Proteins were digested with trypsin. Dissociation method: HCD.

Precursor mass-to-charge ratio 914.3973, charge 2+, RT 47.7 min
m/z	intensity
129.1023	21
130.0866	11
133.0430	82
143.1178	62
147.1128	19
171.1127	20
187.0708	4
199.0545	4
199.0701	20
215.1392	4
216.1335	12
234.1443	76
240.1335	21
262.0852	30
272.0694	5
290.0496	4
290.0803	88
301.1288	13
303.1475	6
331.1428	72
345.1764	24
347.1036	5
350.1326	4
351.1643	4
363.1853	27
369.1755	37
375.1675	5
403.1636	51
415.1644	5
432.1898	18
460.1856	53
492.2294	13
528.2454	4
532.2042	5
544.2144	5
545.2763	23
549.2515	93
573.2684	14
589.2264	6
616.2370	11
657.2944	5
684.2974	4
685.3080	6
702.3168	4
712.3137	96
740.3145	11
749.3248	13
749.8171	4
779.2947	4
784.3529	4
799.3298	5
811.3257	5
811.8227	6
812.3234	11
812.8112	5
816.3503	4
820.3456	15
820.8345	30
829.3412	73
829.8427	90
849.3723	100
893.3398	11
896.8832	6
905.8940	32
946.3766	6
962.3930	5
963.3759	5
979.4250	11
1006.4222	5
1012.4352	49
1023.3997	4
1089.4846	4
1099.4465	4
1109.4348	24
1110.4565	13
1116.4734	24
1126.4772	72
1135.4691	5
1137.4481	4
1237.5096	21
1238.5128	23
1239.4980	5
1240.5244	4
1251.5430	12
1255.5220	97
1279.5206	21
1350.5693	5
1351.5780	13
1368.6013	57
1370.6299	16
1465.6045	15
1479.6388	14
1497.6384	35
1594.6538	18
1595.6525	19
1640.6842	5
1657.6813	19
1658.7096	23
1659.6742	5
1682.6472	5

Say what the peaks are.
147.1128 (y1), 234.1443 (y2), 363.1853 (y3), 492.2294 (y4), 549.2515 (y5), 712.3137 (y6), 849.3723 (y7), 1012.4352 (y8), 1126.4772 (y9), 1255.5220 (y10), 1368.6013 (y11), 1497.6384 (y12), 749.3248 (y12^2+), 1657.6813 (y13), 829.3412 (y13^2+), 171.1127 (b2), 331.1428 (b3), 460.1856 (b4), 573.2684 (b5), 702.3168 (b6), 816.3503 (b7), 979.4250 (b8), 1116.4734 (b9), 1465.6045 (b12), 1594.6538 (b13), 129.1023 (y1-H2O), 130.0866 (y1-NH3), 216.1335 (y2-H2O), 345.1764 (y3-H2O), 1237.5096 (y10-H2O), 1351.5780 (y11-NH3), 1479.6388 (y12-H2O), 740.3145 (y12-H2O^2+), 820.8345 (y13-NH3^2+), 684.2974 (b6-H2O), 799.3298 (b7-NH3), 962.3930 (b8-NH3), 1099.4465 (b9-NH3), 143.1178 (a2), 303.1475 (a3), 432.1898 (a4), 545.2763 (a5), 187.0708 (internal GE), 262.0852 (internal C[+57.0215]E-CO), 272.0694 (internal C[+57.0215]E-H2O), 290.0803 (internal C[+57.0215]E), 301.1288 (internal YH), 350.1326 (internal YGE), 403.1636 (internal IC[+57.0215]E), 532.2042 (internal C[+57.0215]ELE), 544.2144 (internal ENYH), 133.0430 (imm C(cam)), 829.8427 (y13^2+ isotope), 1238.5128 (y10-H2O isotope), 1595.6525 (b13 isotope)

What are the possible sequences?
GIC[+57.0215]ELENYHYGEESK
Probability: 99%
Close rivals: nothing close

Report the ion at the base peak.
m/z 849.3723, ion y7, the last 7 residues (HYGEESK), charge 1+.

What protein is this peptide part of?
Cyclin-dependent kinase 2-interacting protein (CINP, Q9BW66), residues 118 to 132.

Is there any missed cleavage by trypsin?
Missed cleavages: none.